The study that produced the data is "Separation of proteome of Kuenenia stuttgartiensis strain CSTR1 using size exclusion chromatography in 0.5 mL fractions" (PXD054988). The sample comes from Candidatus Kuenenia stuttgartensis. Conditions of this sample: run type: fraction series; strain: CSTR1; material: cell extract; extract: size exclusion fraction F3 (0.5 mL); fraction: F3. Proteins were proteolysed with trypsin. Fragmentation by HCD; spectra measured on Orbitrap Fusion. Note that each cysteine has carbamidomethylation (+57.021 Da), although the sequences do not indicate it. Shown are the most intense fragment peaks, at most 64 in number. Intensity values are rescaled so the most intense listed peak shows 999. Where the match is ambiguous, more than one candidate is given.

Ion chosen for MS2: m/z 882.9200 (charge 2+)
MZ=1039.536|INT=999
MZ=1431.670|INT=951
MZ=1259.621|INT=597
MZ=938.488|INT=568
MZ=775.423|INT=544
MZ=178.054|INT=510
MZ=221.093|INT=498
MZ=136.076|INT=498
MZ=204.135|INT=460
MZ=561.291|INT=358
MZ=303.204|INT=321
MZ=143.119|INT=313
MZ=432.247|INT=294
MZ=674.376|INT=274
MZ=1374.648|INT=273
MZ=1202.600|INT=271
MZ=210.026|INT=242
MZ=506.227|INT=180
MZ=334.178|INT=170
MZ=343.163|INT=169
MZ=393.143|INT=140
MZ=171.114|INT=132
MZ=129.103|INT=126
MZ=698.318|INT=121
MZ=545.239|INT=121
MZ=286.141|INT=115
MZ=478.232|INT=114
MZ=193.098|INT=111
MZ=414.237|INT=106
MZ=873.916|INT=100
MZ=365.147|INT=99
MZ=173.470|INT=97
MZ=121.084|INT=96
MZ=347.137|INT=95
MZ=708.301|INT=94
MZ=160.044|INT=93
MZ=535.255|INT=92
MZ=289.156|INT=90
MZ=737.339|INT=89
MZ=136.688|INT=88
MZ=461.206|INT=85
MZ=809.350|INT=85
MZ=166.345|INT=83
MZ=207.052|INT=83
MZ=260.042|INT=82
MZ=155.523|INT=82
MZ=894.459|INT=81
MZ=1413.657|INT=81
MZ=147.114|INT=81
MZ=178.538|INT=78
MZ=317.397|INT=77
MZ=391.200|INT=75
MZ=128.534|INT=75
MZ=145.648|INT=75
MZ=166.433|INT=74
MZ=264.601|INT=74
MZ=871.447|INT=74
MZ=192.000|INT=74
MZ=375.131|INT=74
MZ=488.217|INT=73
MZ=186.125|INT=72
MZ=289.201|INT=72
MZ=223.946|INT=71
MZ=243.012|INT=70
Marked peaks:
129.103: y1-H2O
136.076: Y immonium
143.119: GI-CO internal
147.114: y1
171.114: GI internal
186.125: y2-H2O
193.098: a2
204.135: y2
221.093: b2
286.141: IGD internal
303.204: y3
334.178: b3
343.163: GIGD internal
391.200: b4
393.143: GDGY internal
414.237: y4-H2O
432.247: y4
478.232: a5
488.217: b5-H2O
506.227: b5
545.239: b6-H2O
561.291: y5
674.376: y6
708.301: b7-H2O
775.423: y7
809.350: b8-H2O
873.916: precursor-H2O++
938.488: y8
1039.536: y9
1202.600: y10
1259.621: y11
1374.648: y12
1413.657: y13-H2O
1431.670: y13
Top hit: YGIGDGYTYTLEEVGK
Reliability: 99%
Alternatives: -
Precursor mass error: +0.0 ppm
Share of listed intensity explained: 75%
Bond coverage: 14 of 15
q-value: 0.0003
Measured neutral mass: 1763.825 Da